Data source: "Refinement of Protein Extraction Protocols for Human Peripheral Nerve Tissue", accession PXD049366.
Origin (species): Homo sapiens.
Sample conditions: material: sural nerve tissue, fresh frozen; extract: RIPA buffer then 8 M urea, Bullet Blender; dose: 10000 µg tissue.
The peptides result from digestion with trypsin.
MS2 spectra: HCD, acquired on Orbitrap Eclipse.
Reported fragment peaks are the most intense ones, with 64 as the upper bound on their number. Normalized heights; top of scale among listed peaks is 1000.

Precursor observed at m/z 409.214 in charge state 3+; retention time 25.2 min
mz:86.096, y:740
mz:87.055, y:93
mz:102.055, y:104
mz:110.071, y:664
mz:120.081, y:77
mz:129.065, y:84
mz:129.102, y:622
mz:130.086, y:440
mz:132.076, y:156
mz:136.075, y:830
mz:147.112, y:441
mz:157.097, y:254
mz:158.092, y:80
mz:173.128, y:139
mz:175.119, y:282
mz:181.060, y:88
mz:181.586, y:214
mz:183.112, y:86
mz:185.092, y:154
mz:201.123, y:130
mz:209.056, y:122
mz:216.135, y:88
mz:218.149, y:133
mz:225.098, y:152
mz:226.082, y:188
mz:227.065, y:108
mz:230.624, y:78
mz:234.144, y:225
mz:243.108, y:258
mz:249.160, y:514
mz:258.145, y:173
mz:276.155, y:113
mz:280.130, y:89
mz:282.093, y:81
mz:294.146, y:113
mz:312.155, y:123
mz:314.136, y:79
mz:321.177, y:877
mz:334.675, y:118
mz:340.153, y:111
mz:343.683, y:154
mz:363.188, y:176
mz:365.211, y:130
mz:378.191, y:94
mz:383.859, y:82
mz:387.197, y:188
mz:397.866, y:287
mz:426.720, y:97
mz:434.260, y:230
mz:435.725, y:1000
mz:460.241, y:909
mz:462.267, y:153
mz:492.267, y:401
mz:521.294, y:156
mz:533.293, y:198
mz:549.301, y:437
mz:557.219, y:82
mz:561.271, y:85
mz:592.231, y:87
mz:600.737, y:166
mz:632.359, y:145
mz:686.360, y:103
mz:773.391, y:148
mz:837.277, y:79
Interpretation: NQIPSHSSSIR - almost certain, 99%
PTMs: none
Calculated monoisotopic mass: 1224.6211 Da
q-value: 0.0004
Protein match: Collagen alpha-1(XIV) chain (COL14A1, Q05707)
Protein positions: 1640-1650
Species: Homo sapiens
Specificity: one end was not made by the enzyme
Residues the ladder does not order: N1-Q2, S8-I10
Ion assignments: 175.119 -> y1 | 462.267 -> y4 | 549.301 -> y5 | 686.360 -> y6 | 343.683 -> y6^2+ | 773.391 -> y7 | 387.197 -> y7^2+ | 435.725 -> y8^2+ | 492.267 -> y9^2+ | 243.108 -> b2 | 158.092 -> y1-NH3 | 334.675 -> y6-H2O^2+ | 378.191 -> y7-H2O^2+ | 426.720 -> y8-H2O^2+ | 225.098 -> b2-H2O | 226.082 -> b2-NH3 | 87.055 -> a1 | 86.096 -> imm L/I | 110.071 -> imm H